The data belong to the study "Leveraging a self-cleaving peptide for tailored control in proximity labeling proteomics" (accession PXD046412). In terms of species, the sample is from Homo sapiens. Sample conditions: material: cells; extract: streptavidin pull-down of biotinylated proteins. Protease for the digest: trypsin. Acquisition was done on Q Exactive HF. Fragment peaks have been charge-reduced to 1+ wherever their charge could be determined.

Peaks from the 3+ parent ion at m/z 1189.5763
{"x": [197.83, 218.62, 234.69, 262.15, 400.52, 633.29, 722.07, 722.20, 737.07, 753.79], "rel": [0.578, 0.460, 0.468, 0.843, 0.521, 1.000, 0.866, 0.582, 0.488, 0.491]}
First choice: GTPFETPDQGKARLLTHWEQMDYGVQFTASR
Confidence: 60%
Alternative assignments: another sequence or form - 40%
Observed mass: 3565.707 Da
Annotation: 262.15 [y2], 633.29 [b6]